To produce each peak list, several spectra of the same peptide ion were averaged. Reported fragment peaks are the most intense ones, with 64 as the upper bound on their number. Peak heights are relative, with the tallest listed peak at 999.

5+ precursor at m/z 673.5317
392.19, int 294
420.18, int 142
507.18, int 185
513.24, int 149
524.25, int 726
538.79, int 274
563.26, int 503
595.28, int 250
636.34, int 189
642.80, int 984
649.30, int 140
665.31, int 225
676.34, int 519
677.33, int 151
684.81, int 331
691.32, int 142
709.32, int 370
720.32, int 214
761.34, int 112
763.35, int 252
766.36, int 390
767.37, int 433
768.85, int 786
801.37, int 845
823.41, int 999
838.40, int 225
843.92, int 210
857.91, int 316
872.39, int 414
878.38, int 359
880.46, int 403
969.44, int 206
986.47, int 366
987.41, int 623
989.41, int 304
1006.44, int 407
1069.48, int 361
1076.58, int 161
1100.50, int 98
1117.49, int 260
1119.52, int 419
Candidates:
#1 KHYYGSHPSINPYGIIPAGPNIDYNAPHDR (confidence 90%)
PTMs: none | Theoretical neutral mass: 3362.6221 Da | Bond coverage: 14 of 29
Ion assignments: 524.25 y4, 595.28 y5, 709.32 y6, 872.39 y7, 987.41 y8, 1100.50 y9, 684.81 y12^2, 720.32 y13^2, 768.85 y14^2, 649.30 b5, 642.80 b11^2, 691.32 b12^2, 801.37 b14^2, 857.91 b15^2

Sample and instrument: Sample organism: Zea mays. Tandem mass spectra were obtained by CID.